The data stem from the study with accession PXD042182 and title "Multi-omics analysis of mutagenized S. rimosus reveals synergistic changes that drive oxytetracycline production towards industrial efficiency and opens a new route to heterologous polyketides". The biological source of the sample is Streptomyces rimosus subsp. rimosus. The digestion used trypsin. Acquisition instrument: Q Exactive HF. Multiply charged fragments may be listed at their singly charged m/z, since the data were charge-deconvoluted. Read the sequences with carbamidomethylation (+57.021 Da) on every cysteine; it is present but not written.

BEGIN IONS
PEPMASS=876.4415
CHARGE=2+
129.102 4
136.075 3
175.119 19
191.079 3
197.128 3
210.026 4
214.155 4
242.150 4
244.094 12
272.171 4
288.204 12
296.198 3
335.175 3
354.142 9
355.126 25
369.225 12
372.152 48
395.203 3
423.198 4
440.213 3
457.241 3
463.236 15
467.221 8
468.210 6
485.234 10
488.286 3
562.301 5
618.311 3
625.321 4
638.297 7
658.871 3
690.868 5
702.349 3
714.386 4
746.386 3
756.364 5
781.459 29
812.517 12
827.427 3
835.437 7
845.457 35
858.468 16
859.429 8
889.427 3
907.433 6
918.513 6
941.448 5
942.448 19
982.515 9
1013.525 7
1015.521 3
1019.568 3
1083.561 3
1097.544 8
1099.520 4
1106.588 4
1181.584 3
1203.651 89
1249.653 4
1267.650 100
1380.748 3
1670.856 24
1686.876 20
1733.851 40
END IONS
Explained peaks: y1 +R = 175.12 | y2 +I = 288.20 | y4 +AE = 488.29 | y7 +PIM[Oxidation] = 845.46 | y8 +H = 982.52 | y9 +T = 1083.56 | y11 +PS = 1267.65 | y12²⁺ +L = 690.87 | b2 +QD = 244.09 | b3 +Q = 372.15 | b4 +L = 485.23 | b8 = 907.43 | y7-CH4SO = 781.46 | y8-CH4SO = 918.51 | y9-CH4SO = 1019.57 | y11-CH4SO = 1203.65 | y11-H2O²⁺ = 625.32 | y12-CH4SO²⁺ = 658.87 | y13-NH3²⁺ = 746.39 | b3-H2O = 354.14 | b3-NH3 = 355.13 | b4-NH3 = 468.21 | a4 = 457.24 | int QL-CO = 214.16 | int QL = 242.15 | int PSTH = 423.20
Top candidate: QDQLPSTHPIM[Oxidation]AEIR (99%)
Modifications: oxidation on M11
Calculated monoisotopic mass: 1750.8672 Da
Precursor mass error: +0.7 ppm
Matched intensity: 61%
Cleavages seen: 9 of 14
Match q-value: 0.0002
From protein: Aminopeptidase N (pepN5, A0ABY3Z653)
Organism: Streptomyces rimosus
Order not fixed by the main ion series: Q1-D2, P5-S6, P9-M11, A12-E13